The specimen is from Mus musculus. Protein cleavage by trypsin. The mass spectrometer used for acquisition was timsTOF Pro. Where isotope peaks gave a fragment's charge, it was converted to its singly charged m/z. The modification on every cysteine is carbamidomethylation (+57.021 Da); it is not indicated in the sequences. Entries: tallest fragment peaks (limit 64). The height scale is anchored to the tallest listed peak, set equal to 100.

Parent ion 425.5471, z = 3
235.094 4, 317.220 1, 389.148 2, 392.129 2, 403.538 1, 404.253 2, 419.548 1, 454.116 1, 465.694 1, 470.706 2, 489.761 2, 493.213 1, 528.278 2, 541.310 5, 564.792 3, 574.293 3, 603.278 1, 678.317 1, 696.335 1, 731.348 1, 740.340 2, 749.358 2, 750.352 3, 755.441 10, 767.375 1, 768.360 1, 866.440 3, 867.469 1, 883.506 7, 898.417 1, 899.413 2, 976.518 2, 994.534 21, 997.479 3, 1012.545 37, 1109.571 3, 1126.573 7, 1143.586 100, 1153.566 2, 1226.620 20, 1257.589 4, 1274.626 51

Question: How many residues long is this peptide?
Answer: Residue count: 10.

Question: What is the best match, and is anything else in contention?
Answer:
  MMEQK[hydroxyisobutyryl]HSAVK	fairly high

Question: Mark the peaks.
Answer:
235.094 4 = a2, 317.220 1 = y3, 389.148 2 = internal MEQ, 392.129 2 = b3, 403.538 1 = n/a, 404.253 2 = y4, 419.548 1 = parent-H2O^3+, 454.116 1 = n/a, 465.694 1 = n/a, 470.706 2 = b7-H2O^2+, 489.761 2 = n/a, 493.213 1 = n/a, 528.278 2 = n/a, 541.310 5 = y5, 564.792 3 = n/a, 574.293 3 = n/a, 603.278 1 = internal MEQK[hydroxyisobutyryl], 678.317 1 = n/a, 696.335 1 = n/a, 731.348 1 = n/a, 740.340 2 = n/a, 749.358 2 = n/a, 750.352 3 = n/a, 755.441 10 = y6, 767.375 1 = n/a, 768.360 1 = n/a, 866.440 3 = n/a, 867.469 1 = n/a, 883.506 7 = y7, 898.417 1 = n/a, 899.413 2 = n/a, 976.518 2 = n/a, 994.534 21 = y8-H2O, 997.479 3 = n/a, 1012.545 37 = y8, 1109.571 3 = n/a, 1126.573 7 = y9-NH3, 1143.586 100 = y9, 1153.566 2 = n/a, 1226.620 20 = n/a, 1257.589 4 = n/a, 1274.626 51 = parent

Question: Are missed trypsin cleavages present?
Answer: Missed cleavages: none.

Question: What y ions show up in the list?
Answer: y3, y4, y5, y6, y7, y8 and y9.

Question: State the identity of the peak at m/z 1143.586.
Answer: That peak, m/z 1143.586, is y9: the last 9 residues (MEQKHSAVK), charge 1+.

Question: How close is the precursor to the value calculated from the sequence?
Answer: The computed m/z is 425.5459; the error is therefore +2.8 ppm.